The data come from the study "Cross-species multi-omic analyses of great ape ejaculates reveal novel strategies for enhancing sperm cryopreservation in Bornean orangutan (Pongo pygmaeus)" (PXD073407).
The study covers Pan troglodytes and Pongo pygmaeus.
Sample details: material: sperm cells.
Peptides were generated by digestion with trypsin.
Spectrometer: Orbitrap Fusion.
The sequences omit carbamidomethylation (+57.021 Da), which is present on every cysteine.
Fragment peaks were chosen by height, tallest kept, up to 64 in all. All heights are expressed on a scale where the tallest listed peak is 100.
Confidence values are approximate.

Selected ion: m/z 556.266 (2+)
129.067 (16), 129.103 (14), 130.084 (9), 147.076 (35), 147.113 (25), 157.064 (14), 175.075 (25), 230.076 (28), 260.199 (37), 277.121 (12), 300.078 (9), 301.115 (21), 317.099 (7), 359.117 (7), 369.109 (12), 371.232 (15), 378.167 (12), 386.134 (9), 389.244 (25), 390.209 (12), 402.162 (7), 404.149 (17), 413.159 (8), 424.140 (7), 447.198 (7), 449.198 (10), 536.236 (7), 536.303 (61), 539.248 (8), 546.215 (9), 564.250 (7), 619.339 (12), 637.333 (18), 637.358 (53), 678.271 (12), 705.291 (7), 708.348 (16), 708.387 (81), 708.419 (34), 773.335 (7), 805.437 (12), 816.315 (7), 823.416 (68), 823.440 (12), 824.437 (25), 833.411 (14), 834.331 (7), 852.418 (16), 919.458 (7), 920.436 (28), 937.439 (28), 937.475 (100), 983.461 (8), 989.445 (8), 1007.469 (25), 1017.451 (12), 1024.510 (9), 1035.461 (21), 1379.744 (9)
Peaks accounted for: y8 at 937.475, y6 at 708.387, y7 at 823.416, y4 at 536.303, y5 at 637.358, y2 at 260.199, a2 at 147.076, y8-17 at 920.436, int. ND at 230.076, y3 at 389.244, y1 at 147.113, b2 at 175.075, y9-17 at 1007.469, int. NDA at 301.115, b4 at 404.149, y3-18 at 371.232, y1-18 at 129.103, b2-18 at 157.064, int. FE at 277.121, int. TFE at 378.167, y5-18 at 619.339, y1-17 at 130.084, b4-18 at 386.134, y9 at 1024.510, y8-18 at 919.458, int. NDAT at 402.162, b7-18 at 705.291, b8-18 at 834.331
Proposed sequence: SSNDATFEIK
Assignment confidence: 99%
Mods: none | Share of listed intensity explained: 67%